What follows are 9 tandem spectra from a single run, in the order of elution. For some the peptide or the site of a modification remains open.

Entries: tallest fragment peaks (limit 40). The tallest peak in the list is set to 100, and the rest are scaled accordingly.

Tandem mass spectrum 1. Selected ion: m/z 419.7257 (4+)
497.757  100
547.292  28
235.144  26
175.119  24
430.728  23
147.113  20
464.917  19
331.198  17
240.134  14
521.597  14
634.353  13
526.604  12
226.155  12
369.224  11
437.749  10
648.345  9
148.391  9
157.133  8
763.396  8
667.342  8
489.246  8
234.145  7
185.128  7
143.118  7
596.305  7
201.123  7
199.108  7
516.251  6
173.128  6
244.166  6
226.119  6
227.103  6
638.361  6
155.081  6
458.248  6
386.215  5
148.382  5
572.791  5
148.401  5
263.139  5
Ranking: {"KPSPGEAFPEKETTR selected as M+2": 0.90}
Assignments:
175.119: y1
226.155: b2
430.728: y7++
596.305: b6
634.353: y5
667.342: b7
763.396: y6

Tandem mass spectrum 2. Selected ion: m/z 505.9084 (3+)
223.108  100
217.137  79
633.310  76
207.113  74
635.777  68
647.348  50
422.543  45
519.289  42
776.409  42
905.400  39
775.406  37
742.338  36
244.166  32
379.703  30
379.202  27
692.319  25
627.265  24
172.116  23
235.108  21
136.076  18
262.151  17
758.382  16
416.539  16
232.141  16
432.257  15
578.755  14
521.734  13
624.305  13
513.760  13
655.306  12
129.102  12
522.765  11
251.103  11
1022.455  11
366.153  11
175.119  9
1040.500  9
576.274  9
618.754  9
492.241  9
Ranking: {"SYPQDDHTNLTPK": 0.55}
Assignments:
129.102: y1-H2O
136.076: imm Y
223.108: a2
244.166: y2
251.103: b2
422.543: y11+++
576.274: y10-NH3++
624.305: y11-H2O++
633.310: y11++
1040.500: y9

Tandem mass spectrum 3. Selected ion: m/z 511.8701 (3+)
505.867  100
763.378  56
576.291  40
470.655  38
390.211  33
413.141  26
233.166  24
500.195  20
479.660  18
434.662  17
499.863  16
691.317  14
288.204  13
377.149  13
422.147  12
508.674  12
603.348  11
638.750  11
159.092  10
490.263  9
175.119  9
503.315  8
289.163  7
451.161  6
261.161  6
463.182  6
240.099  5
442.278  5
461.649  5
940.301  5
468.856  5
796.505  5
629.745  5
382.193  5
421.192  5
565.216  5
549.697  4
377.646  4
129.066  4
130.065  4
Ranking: {"EQFLDGDDWTNR, carrying a calcium ion in place of two protons (+37.947 Da) at an undetermined site": 0.90}
Assignments:
159.092: imm W
175.119: y1
233.166: int(FL-CO)
240.099: b2-H2O
261.161: int(FL)
289.163: y2
377.149: y9+++
390.211: y3
468.856: y11+++
505.867: prec-H2O+++
508.674: y8++
565.216: y9++
576.291: y4
629.745: y10-H2O++
638.750: y10++
691.317: y5
940.301: b8-H2O

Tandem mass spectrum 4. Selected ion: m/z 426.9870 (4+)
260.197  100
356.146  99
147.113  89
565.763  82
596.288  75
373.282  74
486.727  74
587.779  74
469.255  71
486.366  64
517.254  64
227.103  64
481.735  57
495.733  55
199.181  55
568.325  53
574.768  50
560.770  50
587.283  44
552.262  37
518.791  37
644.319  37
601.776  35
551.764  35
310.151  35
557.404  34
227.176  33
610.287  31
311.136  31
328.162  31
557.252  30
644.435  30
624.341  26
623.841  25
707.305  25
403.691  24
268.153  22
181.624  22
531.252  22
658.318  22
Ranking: no reliable match

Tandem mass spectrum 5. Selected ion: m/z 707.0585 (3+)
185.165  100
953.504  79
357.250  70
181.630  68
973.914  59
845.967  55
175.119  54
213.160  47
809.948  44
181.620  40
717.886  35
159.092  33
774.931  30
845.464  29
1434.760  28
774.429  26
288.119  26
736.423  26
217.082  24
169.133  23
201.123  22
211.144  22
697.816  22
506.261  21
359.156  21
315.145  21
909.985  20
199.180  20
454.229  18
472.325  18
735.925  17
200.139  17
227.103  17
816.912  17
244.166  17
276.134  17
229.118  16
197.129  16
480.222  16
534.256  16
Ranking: {"VLSEAAISAC(cam)LEKFEIPLK selected as M+1": 0.90}
Assignments:
185.165: a2
213.160: b2
288.119: int(SEA)
357.250: y3
359.156: int(SEAA)
534.256: int(EKFE)
717.886: y12++
774.429: y13++
774.931: y13++ M+1
809.948: y14++
845.464: y15++
845.967: y15++ M+1
909.985: y16++
953.504: y17++
1434.760: y12

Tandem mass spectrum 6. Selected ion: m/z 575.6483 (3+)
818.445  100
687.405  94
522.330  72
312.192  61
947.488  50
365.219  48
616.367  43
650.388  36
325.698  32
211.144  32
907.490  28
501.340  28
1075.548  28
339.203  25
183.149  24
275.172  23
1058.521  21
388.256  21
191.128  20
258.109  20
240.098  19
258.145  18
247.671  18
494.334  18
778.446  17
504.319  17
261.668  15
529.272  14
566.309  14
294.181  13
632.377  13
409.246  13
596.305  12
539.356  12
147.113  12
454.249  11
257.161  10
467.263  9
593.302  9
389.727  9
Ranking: {"PLTPLQQEMADLLQK": 0.99}
Assignments:
147.113: y1
183.149: a2
211.144: b2
240.098: int(QE-H2O)
257.161: y2-H2O
258.109: int(QE)
258.145: y2-NH3
275.172: y2
294.181: b3-H2O
312.192: b3
339.203: int(PLQ)
388.256: y3
409.246: b4
467.263: int(PLQQ)
494.334: a5
501.340: y4
504.319: b5-H2O
522.330: b5
529.272: y9-H2O++
593.302: y10-H2O++
596.305: int(PLQQE)
616.367: y5
632.377: b6-H2O
650.388: b6
687.405: y6
778.446: b7
818.445: y7
907.490: b8
947.488: y8
1058.521: y9-NH3
1075.548: y9

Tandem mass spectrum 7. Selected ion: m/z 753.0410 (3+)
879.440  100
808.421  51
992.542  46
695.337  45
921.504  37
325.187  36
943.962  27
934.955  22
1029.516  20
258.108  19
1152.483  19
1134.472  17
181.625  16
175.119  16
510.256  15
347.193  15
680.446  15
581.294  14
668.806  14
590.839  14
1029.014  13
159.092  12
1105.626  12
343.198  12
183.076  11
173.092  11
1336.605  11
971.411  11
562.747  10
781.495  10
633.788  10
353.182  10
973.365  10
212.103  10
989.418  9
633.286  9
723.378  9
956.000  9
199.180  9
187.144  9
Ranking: {"EAGIEPGPDTYLALLNAYAEK, carrying a sodium ion in place of a proton (+21.982 Da) at an undetermined site": 0.90}
Assignments:
173.092: a2
183.076: b2-H2O
258.108: b3
347.193: y3
353.182: b4-H2O
510.256: y4
581.294: y5
695.337: y6
808.421: y7
879.440: y16++
921.504: y8
934.955: y17-H2O++
943.962: y17++
971.411: b10-H2O
989.418: b10
992.542: y9
1029.014: y19++
1029.516: y19++ M+1
1105.626: y10
1134.472: b11-H2O
1152.483: b11
1336.605: b13

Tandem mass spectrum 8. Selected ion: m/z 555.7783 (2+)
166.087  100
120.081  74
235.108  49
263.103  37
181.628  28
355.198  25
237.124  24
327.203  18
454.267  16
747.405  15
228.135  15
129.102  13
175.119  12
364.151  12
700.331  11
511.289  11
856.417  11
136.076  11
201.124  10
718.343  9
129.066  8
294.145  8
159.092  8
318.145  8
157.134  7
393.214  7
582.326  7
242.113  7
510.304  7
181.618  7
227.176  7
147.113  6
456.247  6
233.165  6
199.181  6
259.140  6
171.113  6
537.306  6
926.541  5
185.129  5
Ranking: {"DFTPSGIVGAF": 0.99}
Assignments:
120.081: imm F
129.066: int(GA)
166.087: y1
171.113: int(GI)
228.135: int(VGA)
235.108: a2
237.124: y2
242.113: int(PSG)
263.103: b2
294.145: y3
327.203: int(GIVG)
355.198: int(PSGI)
364.151: b3
393.214: y4
454.267: int(PSGIV)
511.289: int(PSGIVG)
700.331: b7-H2O
718.343: b7
747.405: y8
856.417: b9-H2O

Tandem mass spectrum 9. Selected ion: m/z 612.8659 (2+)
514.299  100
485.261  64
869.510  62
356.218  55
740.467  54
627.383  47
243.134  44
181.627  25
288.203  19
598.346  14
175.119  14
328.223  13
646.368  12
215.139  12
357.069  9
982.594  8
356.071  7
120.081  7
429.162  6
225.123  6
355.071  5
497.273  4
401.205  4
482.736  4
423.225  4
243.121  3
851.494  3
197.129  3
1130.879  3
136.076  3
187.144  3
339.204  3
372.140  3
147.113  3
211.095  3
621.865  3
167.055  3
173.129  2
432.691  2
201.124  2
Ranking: {"(fo)-TLLELIPELR": 0.90}
Assignments:
175.119: y1
215.139: a2
225.123: b2-H2O
243.134: b2
288.203: y2
328.223: a3
356.218: b3
485.261: b4
497.273: y4-NH3
514.299: y4
598.346: b5
627.383: y5
740.467: y6
851.494: y7-H2O
869.510: y7
982.594: y8

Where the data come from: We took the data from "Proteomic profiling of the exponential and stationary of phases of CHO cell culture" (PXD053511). Species: Cricetulus griseus. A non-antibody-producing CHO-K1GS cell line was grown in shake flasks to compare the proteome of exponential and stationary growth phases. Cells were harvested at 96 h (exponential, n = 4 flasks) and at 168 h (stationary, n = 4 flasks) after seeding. Experimental condition: strain: CHO-K1GS (non-antibody producing); material: cell pellet; medium: CD FortiCHO with 4 mM L-glutamine; treatment: cycloheximide before harvest; dose: 100 µg/ml for 5 min; time: 96 h (exponential phase). For digestion, trypsin was used. Instrument and fragmentation method: Orbitrap Eclipse, HCD.